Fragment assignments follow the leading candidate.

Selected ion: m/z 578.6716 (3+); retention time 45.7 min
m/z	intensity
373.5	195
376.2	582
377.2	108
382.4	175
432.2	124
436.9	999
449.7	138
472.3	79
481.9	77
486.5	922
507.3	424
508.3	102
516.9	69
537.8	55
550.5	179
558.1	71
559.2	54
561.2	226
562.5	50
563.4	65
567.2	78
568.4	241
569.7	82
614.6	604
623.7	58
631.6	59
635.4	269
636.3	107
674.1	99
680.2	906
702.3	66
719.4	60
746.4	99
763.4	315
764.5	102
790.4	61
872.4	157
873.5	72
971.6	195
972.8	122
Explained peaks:
376.2  y1
507.3  y2
635.4  y3
763.4  y4
382.4  y4++
432.2  y5++
516.9  y6++
702.3  b5
872.4  b6
436.9  b6++
971.6  b7
486.5  b7++
550.5  b8++
614.6  b9++
680.2  b10++
746.4  y4-NH3
377.2  y1 13C
508.3  y2 13C
636.3  y3 13C
764.5  y4 13C
873.5  b6 13C
Proposed peptide: (tmt)-ATTAQK(ac)VQQMK(tmt)
Certainty: 99%
Chemical formula: C69[13C]8H134N18[15N]2O22S
Monoisotopic mass: 1732.9911 Da
Precursor mass error: +1.1 ppm
Matched intensity: 78%
Bonds covered: 6 of 10
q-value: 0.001
Taxon: Homo sapiens
Observed mass: 1732.993 Da
Residues the ladder does not order: A1-Q5

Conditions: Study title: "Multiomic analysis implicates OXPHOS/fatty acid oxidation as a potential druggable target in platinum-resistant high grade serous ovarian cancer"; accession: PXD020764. The sample was prepared from Homo sapiens. Experimental condition: material: cells; health: high grade serous ovarian cancer; extract: acetyl-lysine peptide enrichment (acetylome); multiplexed conditions: cell line pairs (platinum-sensitive and resistant), carboplatin 8 h, 24 h or vehicle, plus bridge channel. enzyme=trypsin. Spectra from Orbitrap Fusion, fragmentation method CID. The fragment scans are low resolution (about ±0.5 m/z).